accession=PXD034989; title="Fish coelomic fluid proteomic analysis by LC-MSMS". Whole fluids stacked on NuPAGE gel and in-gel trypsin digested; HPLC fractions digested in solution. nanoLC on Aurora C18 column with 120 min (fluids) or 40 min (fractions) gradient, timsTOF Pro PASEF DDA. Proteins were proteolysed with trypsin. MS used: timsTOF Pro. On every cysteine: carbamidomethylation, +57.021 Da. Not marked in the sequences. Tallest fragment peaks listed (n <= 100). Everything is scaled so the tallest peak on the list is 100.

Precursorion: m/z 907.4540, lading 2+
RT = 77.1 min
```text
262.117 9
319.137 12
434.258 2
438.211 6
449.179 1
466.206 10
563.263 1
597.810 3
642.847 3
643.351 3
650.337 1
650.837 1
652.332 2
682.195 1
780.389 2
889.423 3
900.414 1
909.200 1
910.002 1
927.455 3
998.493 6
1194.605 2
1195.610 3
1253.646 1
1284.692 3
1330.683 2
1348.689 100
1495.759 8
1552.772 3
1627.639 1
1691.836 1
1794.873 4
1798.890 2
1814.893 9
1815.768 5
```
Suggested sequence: NFGFPGPVAFQM[Oxidation]ASLSK, probability 0.99
Molecular formula: C84H124N20O23S
Theoretical neutral mass: 1812.8869 Da
Mass error: +3.6 ppm
Matched intensity: 82%
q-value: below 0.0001
Residues whose order the peaks leave open: N1-F2, P7-V8, M12-A13, S14-K17
Interpreted peaks: 1348.689 y13+; 319.137 b3+; 466.206 b4+; 262.117 b2+; 1495.759 y14+; 998.493 y9+; 438.211 a4+; 1552.772 y15+; 597.810 y11++; 1284.692 y13-CH4SO+; 927.455 y8+; 1195.610 y11+ isotope; 434.258 y4+; 1194.605 y11+; 652.332 y6+; 780.389 y7+; 1330.683 y13-H2O+; 449.179 b4-NH3+; 563.263 b5+